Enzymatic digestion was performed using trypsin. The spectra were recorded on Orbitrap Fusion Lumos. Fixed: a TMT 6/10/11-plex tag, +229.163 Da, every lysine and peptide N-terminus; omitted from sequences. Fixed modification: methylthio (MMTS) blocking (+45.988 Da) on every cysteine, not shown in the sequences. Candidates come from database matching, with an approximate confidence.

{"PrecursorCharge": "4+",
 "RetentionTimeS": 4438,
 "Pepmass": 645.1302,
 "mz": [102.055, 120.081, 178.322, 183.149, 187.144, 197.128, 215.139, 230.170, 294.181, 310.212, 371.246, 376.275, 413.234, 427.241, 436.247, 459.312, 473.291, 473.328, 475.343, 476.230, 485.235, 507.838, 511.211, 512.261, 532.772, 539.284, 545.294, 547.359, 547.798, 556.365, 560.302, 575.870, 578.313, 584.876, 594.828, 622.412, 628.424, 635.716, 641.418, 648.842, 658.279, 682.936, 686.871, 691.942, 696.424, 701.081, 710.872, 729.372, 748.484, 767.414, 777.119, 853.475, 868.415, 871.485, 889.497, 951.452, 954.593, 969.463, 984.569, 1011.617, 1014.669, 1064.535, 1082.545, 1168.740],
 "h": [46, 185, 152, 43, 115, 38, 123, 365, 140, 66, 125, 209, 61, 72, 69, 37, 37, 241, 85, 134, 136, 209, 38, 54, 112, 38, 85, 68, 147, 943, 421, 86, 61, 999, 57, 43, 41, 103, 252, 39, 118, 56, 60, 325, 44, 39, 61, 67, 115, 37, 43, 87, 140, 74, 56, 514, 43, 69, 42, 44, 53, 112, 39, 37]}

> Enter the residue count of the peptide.
Number of residues: 17.

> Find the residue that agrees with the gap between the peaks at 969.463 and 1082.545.
The step is 113.082; leucine or isoleucine (L/I) has residue mass 113.084 and matches it.

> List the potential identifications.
{"NS[+79.9663]FPITIITLGPPSKPK": "99%"}

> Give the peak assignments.
120.081 is Imm-F; 187.144 is internal IT-CO; 197.128 is internal IT-H2O; 215.139 is internal IT; 230.170 is cleaved tag; 371.246 is y6(3+); 376.275 is y1; 413.234 is b2-H3PO4; 459.312 is y4(2+); 473.328 is y2; 507.838 is y5(2+); 511.211 is b2; 547.359 is y6-H2O(2+); 556.365 is y6(2+); 560.302 is b3-H3PO4; 575.870 is y7-H2O(2+); 584.876 is y7(2+); 641.418 is y8(2+); 658.279 is b3; 682.936 is y9-H2O(2+); 691.942 is y9(2+); 748.484 is y10(2+); 868.415 is b5; 871.485 is b6-H3PO4; 951.452 is b6-H2O; 969.463 is b6; 984.569 is b7-H3PO4; 1014.669 is y5; 1064.535 is b7-H2O; 1082.545 is b7; 1168.740 is y7

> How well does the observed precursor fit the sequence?
The computed m/z is 645.1311; the error is therefore -1.3 ppm.

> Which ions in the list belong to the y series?
y1, y2, y4, y5, y6, y7, y8, y9 and y10.